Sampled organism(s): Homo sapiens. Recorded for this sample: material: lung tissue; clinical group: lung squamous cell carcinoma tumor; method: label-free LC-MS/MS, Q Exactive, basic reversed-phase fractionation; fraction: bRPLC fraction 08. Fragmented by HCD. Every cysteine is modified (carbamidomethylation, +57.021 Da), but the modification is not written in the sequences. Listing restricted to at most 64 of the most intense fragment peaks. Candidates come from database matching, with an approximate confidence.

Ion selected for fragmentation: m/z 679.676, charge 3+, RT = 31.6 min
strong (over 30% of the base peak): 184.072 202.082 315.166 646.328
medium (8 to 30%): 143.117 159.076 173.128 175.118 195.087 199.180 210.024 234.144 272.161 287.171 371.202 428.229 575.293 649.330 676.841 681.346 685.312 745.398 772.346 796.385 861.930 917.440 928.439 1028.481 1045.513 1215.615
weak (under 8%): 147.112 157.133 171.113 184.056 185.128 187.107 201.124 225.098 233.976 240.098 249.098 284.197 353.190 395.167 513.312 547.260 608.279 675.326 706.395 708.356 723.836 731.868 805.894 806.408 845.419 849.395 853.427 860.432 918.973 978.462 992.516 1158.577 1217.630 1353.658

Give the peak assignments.
147.112: y1 +K, 234.144: y2 +S, 371.202: y3 +H, 428.229: y4 +G, 575.293: y5 +F, 646.328: y6 +A, 745.398: y7 +V, 860.432: y8 +D, 917.440: y9 +G, 1045.513: y10 +Q, 1158.577: y11 +L, 1215.615: y12 +G, 676.841: y13^2 +H, 861.930: y16^2 +LEQ, 202.082: b2 +(+43.01)-SA, 315.166: b3 +L, 992.516: b9, 731.868: b14^2, 353.190: y3-18, 1028.481: y10-17, 853.427: y16-17^2, 184.072: b2-18, 796.385: b15-18^2, 287.171: a3, 143.117: int(GL-28), 157.133: int(AL-28), 171.113: int(GL), 185.128: int(AL), 195.087: int(HG), 225.098: int(HS), 395.167: int(EQH)

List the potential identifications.
(+43.01)-SALLEQHGLQGDVAFGHSK [99%]

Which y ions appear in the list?
y1, y2, y3, y4, y5, y6, y7, y8, y9, y10, y11, y12, y13 and y16.

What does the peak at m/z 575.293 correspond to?
Peak at m/z 575.293, assigned y5: the last 5 residues (FGHSK), charge 1+.

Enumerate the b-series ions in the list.
b2, b3, b9 and b14.

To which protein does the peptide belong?
Unconventional myosin-Ig (MYO1G, B0I1T2), residues 672 to 690.